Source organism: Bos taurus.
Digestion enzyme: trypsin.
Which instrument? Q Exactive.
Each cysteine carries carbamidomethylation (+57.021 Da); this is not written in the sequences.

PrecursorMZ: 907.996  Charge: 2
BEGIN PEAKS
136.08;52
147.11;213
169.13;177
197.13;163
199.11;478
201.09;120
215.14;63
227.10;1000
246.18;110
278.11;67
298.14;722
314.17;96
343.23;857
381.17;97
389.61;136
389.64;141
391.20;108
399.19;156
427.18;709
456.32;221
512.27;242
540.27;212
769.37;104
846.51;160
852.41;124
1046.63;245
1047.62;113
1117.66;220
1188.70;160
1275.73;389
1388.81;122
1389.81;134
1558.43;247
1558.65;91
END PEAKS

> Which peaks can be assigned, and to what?
m/z 147.11: y1+
m/z 246.18: y2+
m/z 343.23: y3+
m/z 456.32: y4+
m/z 846.51: y7+
m/z 1046.63: y9+
m/z 1117.66: y10+
m/z 1188.70: y11+
m/z 1275.73: y12+
m/z 1388.81: y13+
m/z 227.10: b2+
m/z 298.14: b3+
m/z 427.18: b4+
m/z 540.27: b5+
m/z 769.37: b8+
m/z 852.41: b9-H2O+
m/z 199.11: a2+
m/z 399.19: a4+
m/z 512.27: a5+
m/z 169.13: PV-CO internal
m/z 197.13: PV internal
m/z 201.09: EA internal
m/z 278.11: YN internal
m/z 314.17: AEL internal
m/z 391.20: YNL internal
m/z 136.08: immonium Y
m/z 1389.81: y13+ isotope

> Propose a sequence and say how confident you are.
PEAELSAATVYNLLPVK (prob. 0.99)

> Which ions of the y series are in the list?
y1, y2, y3, y4, y7, y9, y10, y11, y12 and y13.